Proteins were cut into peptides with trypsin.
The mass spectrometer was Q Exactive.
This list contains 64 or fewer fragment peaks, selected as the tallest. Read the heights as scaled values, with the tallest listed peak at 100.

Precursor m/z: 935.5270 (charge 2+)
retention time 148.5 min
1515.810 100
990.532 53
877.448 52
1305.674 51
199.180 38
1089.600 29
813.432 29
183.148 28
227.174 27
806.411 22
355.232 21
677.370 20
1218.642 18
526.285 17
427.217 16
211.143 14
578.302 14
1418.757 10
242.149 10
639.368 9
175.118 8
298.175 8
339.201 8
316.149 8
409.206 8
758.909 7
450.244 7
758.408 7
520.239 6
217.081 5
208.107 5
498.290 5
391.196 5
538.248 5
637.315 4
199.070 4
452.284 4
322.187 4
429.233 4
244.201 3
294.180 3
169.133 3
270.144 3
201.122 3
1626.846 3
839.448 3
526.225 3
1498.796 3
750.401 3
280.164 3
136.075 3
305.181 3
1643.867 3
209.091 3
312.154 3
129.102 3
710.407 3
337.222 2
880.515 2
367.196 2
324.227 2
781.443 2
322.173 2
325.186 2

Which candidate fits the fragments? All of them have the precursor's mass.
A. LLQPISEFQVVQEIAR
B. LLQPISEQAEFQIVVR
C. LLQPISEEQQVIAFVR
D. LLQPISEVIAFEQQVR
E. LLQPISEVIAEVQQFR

Candidate E, LLQPISEVIAEVQQFR. Per candidate, the matched b and y ions number 12 for A, 12 for B, 12 for C, 16 for D and 20 for E.

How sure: almost certain
Ions assigned: 175.118: y1, 322.187: y2, 450.244: y3, 578.302: y4, 677.370: y5, 806.411: y6, 877.448: y7, 990.532: y8, 1089.600: y9, 1218.642: y10, 1305.674: y11, 1418.757: y12, 1515.810: y13, 758.408: y13^2, 1643.867: y14, 227.174: b2, 355.232: b3, 452.284: b4, 781.443: b7, 880.515: b8, 1498.796: y13-17, 1626.846: y14-17, 813.432: y14-18^2, 337.222: b3-18, 199.180: a2, 183.148: int PI-28, 199.070: int SE-18, 201.122: int IS, 211.143: int PI, 217.081: int SE, 242.149: int LQ, 280.164: int PIS-18, 298.175: int PIS, 316.149: int SEV, 339.201: int LQP, 427.217: int PISE, 429.233: int ISEV, 526.285: int PISEV, 639.368: int PISEVI, 758.909: y13^2 iso1